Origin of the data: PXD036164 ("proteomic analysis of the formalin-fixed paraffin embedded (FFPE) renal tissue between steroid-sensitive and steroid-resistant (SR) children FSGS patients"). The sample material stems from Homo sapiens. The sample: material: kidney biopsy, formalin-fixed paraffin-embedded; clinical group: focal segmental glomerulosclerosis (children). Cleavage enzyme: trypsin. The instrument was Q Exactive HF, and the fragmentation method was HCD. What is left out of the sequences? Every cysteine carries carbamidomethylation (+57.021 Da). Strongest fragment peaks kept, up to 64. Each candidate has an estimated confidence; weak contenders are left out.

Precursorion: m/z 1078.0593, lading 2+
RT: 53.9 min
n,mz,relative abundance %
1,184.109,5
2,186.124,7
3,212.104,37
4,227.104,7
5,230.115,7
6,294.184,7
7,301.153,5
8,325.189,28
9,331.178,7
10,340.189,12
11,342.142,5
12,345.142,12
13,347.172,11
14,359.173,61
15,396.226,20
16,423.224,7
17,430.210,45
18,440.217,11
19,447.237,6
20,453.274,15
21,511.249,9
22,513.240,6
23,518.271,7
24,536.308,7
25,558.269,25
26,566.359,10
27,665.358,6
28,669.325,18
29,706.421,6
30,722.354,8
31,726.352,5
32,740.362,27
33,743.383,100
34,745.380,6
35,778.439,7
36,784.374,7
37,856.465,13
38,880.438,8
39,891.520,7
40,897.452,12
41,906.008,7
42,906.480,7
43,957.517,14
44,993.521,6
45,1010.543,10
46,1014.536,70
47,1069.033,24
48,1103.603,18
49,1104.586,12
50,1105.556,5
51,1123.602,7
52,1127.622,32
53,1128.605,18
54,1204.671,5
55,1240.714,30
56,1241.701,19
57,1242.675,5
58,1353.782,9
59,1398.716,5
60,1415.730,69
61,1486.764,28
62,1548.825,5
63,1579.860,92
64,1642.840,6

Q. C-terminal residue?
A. K (lysine).

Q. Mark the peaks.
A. 294.184: y2 +FK, 423.224: y3 +E, 536.308: y4 +I, 665.358: y5 +E, 778.439: y6 +L, 891.520: y7 +I, 1103.603: y9 +PD, 1415.730: y12 +PNT, 1486.764: y13 +A, 1642.840: y14 +K[+27.9949], 230.115: b2 +TQ, 345.142: b3 +D, 513.240: b5 +PA, 669.325: b6 +K[+27.9949], 740.362: b7 +A, 1398.716: y12-NH3, 212.104: b2-H2O, 722.354: b7-H2O, 1069.033: p-H2O++, 325.189: PAK[+27.9949] internal, 396.226: PAK[+27.9949]A internal, 440.217: DPAK[+27.9949] internal

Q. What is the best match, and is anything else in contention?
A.
#1 TQDPAK[+27.9949]APNTPDILEIEFK (highly likely, 90%)